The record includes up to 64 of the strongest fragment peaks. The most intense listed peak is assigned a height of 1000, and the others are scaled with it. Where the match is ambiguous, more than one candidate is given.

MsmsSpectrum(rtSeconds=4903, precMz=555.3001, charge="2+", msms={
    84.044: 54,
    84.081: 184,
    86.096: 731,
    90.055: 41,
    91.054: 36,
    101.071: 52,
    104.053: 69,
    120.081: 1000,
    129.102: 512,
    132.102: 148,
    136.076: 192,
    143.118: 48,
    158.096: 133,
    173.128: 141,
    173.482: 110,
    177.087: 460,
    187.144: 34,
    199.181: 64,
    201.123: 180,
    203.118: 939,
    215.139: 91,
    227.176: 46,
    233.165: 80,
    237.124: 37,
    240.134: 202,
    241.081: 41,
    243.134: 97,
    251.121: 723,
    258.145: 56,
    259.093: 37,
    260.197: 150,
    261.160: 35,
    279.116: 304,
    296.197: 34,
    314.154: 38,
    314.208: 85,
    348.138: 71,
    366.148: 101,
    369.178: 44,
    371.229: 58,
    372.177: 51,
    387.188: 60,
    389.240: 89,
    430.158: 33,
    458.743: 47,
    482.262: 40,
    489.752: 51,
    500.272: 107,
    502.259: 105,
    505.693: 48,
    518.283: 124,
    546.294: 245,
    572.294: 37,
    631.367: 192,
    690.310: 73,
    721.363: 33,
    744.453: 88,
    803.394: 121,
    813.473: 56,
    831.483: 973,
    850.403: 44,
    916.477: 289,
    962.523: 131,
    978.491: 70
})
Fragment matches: y1 +L (132.102), y2 +K (260.197), y3 +E (389.240), y4 +E (518.283), y5 +L (631.367), y6 +L (744.453), y7 +S (831.483), y8 +M (962.523), b2 +FM (279.116), b3 +S (366.148), b6 +LLE (721.363), b7 +E (850.403), b8 +K (978.491), b8++ (489.752), y3-H2O (371.229), y4-H2O (500.272), y7-H2O (813.473), b3-H2O (348.138), a2 (251.121), prec-H2O++ (546.294), SL-CO internal (173.128), LL-CO internal (199.181), SL internal (201.123), LE-CO internal (215.139), LL internal (227.176), EK-H2O internal (240.134), EE-H2O internal (241.081), LE internal (243.134), EK internal (258.145), EE internal (259.093), SLL-H2O internal (296.197), SLL internal (314.208), EEK-H2O internal (369.178), LEE internal (372.177), EEK internal (387.188), imm(E-H2O) (84.044), imm(K-NH3) (84.081), imm(L/I) (86.096), imm(M) (104.053), imm(F) (120.081)
Rank 1: FMSLLEEKL
Reliability: high, 99%
PTMs: none; Molecular formula: C51H84N10O15S; Mass error: +1.6 ppm; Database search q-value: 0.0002; Protein: Metaxin-1 (MTX1, Q13505); Residues: 245-253; Protein's organism: Homo sapiens; Precursor neutral mass: 1108.586 Da

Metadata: Sample from Homo sapiens. Recorded for this sample: run type: fraction series; strain: SK-N-MC expressing HLA-A*02:01; material: cells; health: Ewing sarcoma; treatment: interferon gamma; dose: 100 IU/mL; time: 24 h; extract: HLA class I peptides (bb7.2 immunoprecipitation); fraction: 2. The peptides were analyzed without enzymatic digestion. Recorded with HCD fragmentation (instrument: Orbitrap Fusion).